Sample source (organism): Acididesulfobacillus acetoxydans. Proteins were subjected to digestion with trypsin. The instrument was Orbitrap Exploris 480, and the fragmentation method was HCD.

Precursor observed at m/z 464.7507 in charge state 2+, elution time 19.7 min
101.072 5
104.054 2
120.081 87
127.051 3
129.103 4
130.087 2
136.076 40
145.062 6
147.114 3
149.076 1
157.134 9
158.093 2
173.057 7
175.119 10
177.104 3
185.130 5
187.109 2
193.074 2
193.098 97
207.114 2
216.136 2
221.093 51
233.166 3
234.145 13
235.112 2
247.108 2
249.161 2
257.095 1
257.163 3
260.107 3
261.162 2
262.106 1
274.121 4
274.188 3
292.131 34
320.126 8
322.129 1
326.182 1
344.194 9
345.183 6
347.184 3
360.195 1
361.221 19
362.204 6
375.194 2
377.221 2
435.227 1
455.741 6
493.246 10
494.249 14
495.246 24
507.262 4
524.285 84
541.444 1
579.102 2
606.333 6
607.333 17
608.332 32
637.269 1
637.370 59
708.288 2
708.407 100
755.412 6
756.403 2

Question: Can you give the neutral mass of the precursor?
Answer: 927.487 Da, found by subtracting 1.00728 from the m/z and multiplying the difference by 2.

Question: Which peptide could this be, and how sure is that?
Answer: GYALYSVR - 99%

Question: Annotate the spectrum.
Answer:
ion	m/z
y6	708.407
a2	193.098
y4	524.285
y5	637.370
b2	221.093
immonium Y	136.076
b3	292.131
y3	361.221
y1	175.119
int. AL-28	157.134
y3-17	344.194
precursor-18^2	455.741
int. AL	185.130
y4-17	507.262
b3-18	274.121
y2-17	257.163
y2	274.188
y1-17	158.093
int. SV	187.109
int. ALYS	435.227
Probable second peptide in the scan: DGFLMQSK (2+), giving y1 147.114, b2 173.057, y2 234.145, b3 320.126, y3 362.204, y4 493.246, y5 606.333